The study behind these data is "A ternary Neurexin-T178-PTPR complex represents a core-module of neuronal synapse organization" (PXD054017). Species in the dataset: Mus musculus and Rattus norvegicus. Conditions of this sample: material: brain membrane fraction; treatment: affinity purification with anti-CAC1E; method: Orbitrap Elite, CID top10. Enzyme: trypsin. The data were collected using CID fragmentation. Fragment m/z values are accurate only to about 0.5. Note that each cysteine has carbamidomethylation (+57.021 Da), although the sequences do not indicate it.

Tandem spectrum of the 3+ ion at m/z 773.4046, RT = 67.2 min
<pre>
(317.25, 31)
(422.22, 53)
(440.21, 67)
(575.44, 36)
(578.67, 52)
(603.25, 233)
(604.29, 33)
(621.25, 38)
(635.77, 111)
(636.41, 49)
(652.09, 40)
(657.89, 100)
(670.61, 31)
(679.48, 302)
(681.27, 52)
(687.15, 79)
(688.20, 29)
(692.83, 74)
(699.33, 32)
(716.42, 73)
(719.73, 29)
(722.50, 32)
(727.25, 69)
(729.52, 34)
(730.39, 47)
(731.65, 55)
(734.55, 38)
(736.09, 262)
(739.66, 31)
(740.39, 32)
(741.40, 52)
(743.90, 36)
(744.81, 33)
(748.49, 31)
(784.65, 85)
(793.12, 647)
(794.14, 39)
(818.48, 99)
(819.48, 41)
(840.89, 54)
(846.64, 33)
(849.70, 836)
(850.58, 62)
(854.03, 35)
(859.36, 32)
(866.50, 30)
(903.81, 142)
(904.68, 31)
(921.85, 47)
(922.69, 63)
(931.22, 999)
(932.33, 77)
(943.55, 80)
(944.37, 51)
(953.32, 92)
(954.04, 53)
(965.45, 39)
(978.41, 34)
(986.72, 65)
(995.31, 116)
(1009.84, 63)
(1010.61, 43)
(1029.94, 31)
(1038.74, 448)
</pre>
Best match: ELSQYINLSDSHISISVDGLK
Match probability: 0.99
Modifications: none | Calculated mass: 2317.1802 Da | Error: +5.1 ppm | Source protein: Protein bicaudal D homolog 1 (Bicd1, Q8BR07) | Position in protein: 251-271 | Organism: Mus musculus | Order taken from the database: E1-L2, D10-I13, S14-D18, G19-K21
Assignments: 317.25 y3, 603.25 b5-H2O, 621.25 b5, 635.77 y12^2, 657.89 y18-H2O^3, 679.48 y13^2, 736.09 y14^2, 793.12 y15^2, 818.48 y8, 819.48 y8 isotope, 849.70 y16^2, 931.22 y17^2, 995.31 y18^2, 1038.74 y19^2